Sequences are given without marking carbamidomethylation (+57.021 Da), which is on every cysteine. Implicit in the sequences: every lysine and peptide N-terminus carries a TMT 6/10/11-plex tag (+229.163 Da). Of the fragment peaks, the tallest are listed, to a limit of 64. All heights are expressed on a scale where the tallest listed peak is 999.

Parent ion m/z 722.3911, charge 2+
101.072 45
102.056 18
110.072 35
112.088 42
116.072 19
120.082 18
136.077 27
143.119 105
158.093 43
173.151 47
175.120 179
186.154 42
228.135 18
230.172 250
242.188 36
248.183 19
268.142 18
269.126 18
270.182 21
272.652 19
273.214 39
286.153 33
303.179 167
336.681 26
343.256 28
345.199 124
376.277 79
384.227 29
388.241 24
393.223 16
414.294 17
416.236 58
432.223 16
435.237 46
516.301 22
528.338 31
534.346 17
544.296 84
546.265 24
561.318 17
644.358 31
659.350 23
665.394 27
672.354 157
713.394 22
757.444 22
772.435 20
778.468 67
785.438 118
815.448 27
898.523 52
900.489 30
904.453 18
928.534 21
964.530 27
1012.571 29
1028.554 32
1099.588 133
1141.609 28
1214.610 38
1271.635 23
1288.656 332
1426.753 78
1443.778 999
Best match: DAQQLLNEQR
Certainty: very strong, 99%
Other candidates: none in contention
Monoisotopic mass: 1442.7680 Da | Intensity explained: 66% | Bond coverage: 9 of 9 | From protein: Chromosome partition protein Smc (smc, Q0KA09) | Protein's organism: Cupriavidus necator | Residues the ladder does not order: none
Interpreted peaks: y1 175.120; y2 303.179; y3 432.223; y4 546.265; y5 659.350; y6 772.435; y7 900.489; y8 1028.554; y9 1099.588; b1 345.199; b2 416.236; b3 544.296; b4 672.354; b5 785.438; b6 898.523; b7 1012.571; b8 1141.609; y1-NH3 158.093; y2-NH3 286.153; a2 388.241; a3 516.301; a4 644.358; a5 757.444; precursor-H2O++ 713.394; precursor 1443.778; imm(Q) 101.072; imm(E) 102.056; imm(R-NH3) 112.088; tag ion 230.172

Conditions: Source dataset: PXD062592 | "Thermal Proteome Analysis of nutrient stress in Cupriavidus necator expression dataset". The sample under study is from Cupriavidus necator H16. Sample details: strain: H16; material: cells. The proteins underwent trypsin digestion. Instrument = Q Exactive. Note that fragments of known charge are reported as if singly charged.